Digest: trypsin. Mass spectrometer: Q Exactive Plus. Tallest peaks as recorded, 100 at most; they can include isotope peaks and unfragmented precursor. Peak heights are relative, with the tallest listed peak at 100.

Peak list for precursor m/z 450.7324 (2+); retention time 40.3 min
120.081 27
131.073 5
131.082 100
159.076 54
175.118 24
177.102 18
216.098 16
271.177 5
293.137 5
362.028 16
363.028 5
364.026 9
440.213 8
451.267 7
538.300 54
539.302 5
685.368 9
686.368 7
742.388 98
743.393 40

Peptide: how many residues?
Residue count: 8.

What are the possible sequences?
SAGFSYLR
Assignment confidence: 98%

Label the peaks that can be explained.
120.081 [F immonium] | 131.082 [a2] | 159.076 [b2] | 175.118 [y1] | 216.098 [b3] | 271.177 [y2-NH3] | 538.300 [y4] | 539.302 [y4 13C] | 685.368 [y5] | 686.368 [y5 13C] | 742.388 [y6] | 743.393 [y6 13C]